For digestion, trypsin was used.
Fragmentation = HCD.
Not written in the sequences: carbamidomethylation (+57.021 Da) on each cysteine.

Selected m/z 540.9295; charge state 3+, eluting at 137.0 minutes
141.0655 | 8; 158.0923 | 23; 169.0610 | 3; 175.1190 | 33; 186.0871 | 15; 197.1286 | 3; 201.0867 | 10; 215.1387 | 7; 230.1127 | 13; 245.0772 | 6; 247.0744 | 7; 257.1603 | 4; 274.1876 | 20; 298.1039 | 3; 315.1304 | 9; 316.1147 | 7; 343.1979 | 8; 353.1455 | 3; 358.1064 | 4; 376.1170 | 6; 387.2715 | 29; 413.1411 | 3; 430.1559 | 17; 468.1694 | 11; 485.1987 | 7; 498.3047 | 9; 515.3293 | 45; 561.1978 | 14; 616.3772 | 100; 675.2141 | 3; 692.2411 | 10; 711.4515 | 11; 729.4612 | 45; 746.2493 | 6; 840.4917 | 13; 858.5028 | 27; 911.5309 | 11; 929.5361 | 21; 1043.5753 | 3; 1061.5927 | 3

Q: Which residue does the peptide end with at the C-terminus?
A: Arginine [R].

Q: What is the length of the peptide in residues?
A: 14 amino acid residues.

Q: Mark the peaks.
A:
175.1190 → y1 +R
274.1876 → y2 +V
387.2715 → y3 +L
515.3293 → y4 +Q
616.3772 → y5 +T
729.4612 → y6 +L
858.5028 → y7 +E
929.5361 → y8 +A
186.0871 → b2 +NA
315.1304 → b3 +E
430.1559 → b4 +D
561.1978 → b5 +M
692.2411 → b6 +M
257.1603 → y2-NH3
498.3047 → y4-NH3
711.4515 → y6-H2O
840.4917 → y7-H2O
911.5309 → y8-H2O
169.0610 → b2-NH3
298.1039 → b3-NH3
675.2141 → b6-NH3
746.2493 → b7-NH3
158.0923 → a2
197.1286 → int(LT-H2O)
201.0867 → int(AE)
215.1387 → int(LT)
230.1127 → int(TQ)
245.0772 → int(ED)
247.0744 → int(DM)
316.1147 → int(AED)
343.1979 → int(LTQ)
358.1064 → int(EDM-H2O)
376.1170 → int(EDM)

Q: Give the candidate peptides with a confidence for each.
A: NAEDMMAELTQLVR
P(correct): 0.99

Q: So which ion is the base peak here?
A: The peak at m/z 616.3772 comes from y5, that is, the last 5 residues (TQLVR), charge 1+.

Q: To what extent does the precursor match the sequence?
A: The computed m/z is 540.9289; the error is therefore +1.2 ppm.

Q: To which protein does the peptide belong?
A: HD family phosphohydrolase (B9G79_03785, A0A1Z3N5L0, Bdellovibrio bacteriovorus), residues 108 to 121.